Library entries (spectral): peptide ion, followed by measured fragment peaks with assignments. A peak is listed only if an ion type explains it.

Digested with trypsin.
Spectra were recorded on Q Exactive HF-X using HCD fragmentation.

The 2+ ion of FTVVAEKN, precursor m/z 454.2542
120.083 100 imm F
133.063 8 y1
221.132 53 a2
231.116 35 b2-H2O
249.127 32 b2
261.159 31 y2
270.185 6 int. VVA
300.159 7 int. VAE
330.187 24 b3-H2O
390.203 11 y3
461.242 31 y4
560.312 36 y5
659.382 28 y6
760.434 12 y7
Match confidence: 0.99

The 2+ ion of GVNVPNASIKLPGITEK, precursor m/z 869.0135
129.104 13 a2
130.088 2 y1-NH3
147.115 7 y1
157.100 12 b2
186.126 13 int. VN-CO
212.106 3 int. PN
214.122 5 int. VN
258.149 4 y2-H2O
271.144 100 b3
276.160 4 y2
283.145 5 int. PNA
342.219 31 a4
370.215 18 b4
377.208 10 y3
483.266 2 int. PNASI
547.318 2 y5
611.358 4 int. PNASIK
644.371 31 y6
652.350 3 b7
675.402 2 y13-H2O++
675.903 3 y13-H2O++ M+1
684.408 61 y13++
733.944 8 y14++
757.458 9 y7
790.966 5 y15++
852.466 17 b9
860.001 3 precursor-H2O++
860.500 4 precursor-NH3++
885.553 9 y8
998.639 3 y9
1085.676 7 y10
1093.651 9 b11
1156.709 3 y11
1270.755 3 y12
1349.798 3 y13-H2O
1350.797 3 y13-H2O M+1
1367.810 65 y13
Match confidence: 0.99

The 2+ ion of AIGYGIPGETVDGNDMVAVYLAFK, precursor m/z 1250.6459
129.104 7 y1-H2O
136.078 12 imm Y
147.115 8 y1
185.131 7 b2
242.153 14 b3
278.117 15 int. GYG
284.128 15 int. PGE
294.185 19 y2
347.212 8 y3-H2O
365.224 19 y3
377.224 13 a4
385.178 11 int. PGET
391.203 15 int. IGYG
405.220 9 b4
434.246 46 a5
462.241 85 b5
478.309 14 y4
484.248 14 int. PGETV
547.331 69 a6
557.318 17 b6-H2O
575.326 35 b6
599.275 24 int. PGETVD
641.373 28 y5
740.448 11 y6
811.482 21 y7
954.474 8 y18-H2O++
963.484 100 y18++
1041.603 11 y9
1327.698 19 y12
1442.711 19 y13
1541.785 7 y14
1642.838 11 y15
1925.970 39 y18
Match confidence: 0.99

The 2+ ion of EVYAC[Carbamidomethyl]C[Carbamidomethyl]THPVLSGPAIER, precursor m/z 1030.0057
110.073 2 imm H
136.078 7 imm Y
175.122 14 y1
201.126 5 a2
229.121 9 b2
304.166 5 y2
374.176 5 b3-H2O
392.188 7 b3
395.145 2 int. YAC[Carbamidomethyl]
417.251 2 y3
445.215 4 b4-H2O
463.226 5 b4
585.344 6 y5
588.339 3 y11++
605.251 2 b5-H2O
623.257 3 b5
642.367 16 y6
718.880 5 y13++
729.400 21 y7
783.287 3 b6
798.895 11 y14++
834.415 16 y15++
842.486 17 y8
866.323 2 b7-H2O
884.340 5 b7
915.948 22 y16++
941.554 4 y9
965.483 4 y17++
1003.389 12 b8-H2O
1021.003 48 precursor-H2O++
1038.609 100 y10
1118.465 2 b9
1175.669 21 y11
1217.516 7 b10
1276.717 9 y12
1330.610 7 b11
1417.631 3 b12
1436.751 9 y13
1474.667 2 b13
1596.784 6 y14
1667.822 3 y15
Match confidence: 0.98